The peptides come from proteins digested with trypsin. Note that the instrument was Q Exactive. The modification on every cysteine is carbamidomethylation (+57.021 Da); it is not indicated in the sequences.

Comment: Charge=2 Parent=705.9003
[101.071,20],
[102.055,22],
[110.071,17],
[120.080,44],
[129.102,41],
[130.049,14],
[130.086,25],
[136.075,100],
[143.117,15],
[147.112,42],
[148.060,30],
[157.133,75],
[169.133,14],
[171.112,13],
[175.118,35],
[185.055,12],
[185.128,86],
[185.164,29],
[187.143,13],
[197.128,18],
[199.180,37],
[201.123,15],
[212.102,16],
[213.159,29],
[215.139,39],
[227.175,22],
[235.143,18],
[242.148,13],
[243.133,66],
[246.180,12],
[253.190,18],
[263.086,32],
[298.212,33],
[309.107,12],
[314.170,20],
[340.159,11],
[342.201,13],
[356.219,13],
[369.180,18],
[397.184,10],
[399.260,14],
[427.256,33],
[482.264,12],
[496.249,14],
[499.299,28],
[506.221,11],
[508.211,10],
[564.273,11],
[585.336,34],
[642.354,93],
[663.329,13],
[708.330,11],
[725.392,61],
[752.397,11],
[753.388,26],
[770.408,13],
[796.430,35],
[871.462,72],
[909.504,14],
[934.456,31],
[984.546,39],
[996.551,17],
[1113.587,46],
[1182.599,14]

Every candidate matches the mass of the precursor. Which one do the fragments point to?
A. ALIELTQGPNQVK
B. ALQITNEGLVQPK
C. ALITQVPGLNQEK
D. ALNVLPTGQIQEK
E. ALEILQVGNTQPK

Choice A, ALIELTQGPNQVK. Matched b and y ions by option: 11 for A, 3 for B, 5 for C, 2 for D and 6 for E.

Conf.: confident
Peak labels: 101.071: imm Q; 102.055: imm E; 129.102: y1-H2O; 130.086: y1-NH3; 147.112: y1; 157.133: a2; 185.128: b2; 246.180: y2; 298.212: b3; 340.159: internal PNQ; 356.219: internal LIE; 397.184: internal QGPN; 399.260: a4; 427.256: b4; 585.336: y5; 642.354: y6; 753.388: y7-NH3; 770.408: y7; 871.462: y8; 984.546: y9; 1113.587: y10